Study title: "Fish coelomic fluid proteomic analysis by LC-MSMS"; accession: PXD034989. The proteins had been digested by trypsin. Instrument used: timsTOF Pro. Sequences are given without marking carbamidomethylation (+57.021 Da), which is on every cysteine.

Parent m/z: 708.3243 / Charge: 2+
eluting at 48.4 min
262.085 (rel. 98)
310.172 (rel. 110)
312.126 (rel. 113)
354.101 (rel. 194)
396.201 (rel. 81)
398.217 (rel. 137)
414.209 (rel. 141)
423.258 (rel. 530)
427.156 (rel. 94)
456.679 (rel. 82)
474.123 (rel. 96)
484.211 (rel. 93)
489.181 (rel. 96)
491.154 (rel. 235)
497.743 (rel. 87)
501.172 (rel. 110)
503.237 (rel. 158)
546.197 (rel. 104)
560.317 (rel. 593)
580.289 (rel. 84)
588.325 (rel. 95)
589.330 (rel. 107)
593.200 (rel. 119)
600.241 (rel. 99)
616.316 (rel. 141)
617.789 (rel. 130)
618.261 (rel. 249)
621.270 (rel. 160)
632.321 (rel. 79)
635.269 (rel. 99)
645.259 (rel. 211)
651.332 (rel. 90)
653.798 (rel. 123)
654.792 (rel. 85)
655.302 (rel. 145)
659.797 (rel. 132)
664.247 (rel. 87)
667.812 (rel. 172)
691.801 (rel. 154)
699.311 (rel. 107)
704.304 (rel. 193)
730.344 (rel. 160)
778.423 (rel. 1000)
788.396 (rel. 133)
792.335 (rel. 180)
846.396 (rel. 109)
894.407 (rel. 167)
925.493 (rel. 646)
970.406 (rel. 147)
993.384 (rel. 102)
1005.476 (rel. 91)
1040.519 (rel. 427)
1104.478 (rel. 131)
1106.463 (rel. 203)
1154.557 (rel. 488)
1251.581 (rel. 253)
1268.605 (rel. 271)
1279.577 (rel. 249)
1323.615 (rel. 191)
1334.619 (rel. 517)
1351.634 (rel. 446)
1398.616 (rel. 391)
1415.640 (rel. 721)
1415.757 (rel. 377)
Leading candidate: M[+15.9949]NNDFAFHLYK
Confidence in the match: very high
Mods: oxidation on M1 | Neutral mass: 1414.634 Da | Order not fixed by the main ion series: A6-F7
Matched peaks:
  262.09 b2
  310.17 y2
  398.22 internal-FHL
  414.21 internal-HLY
  423.26 y3
  427.16 b4-CH4SO
  474.12 b4-NH3
  491.15 b4
  503.24 internal-FAFH
  560.32 y4
  635.27 b10++
  645.26 b6-CH4SO
  699.31 parent-H2O++
  778.42 y6
  925.49 y7
  993.38 b8
  1040.52 y8
  1106.46 b9
  1154.56 y9
  1251.58 y10-NH3
  1268.61 y10
  1415.64 parent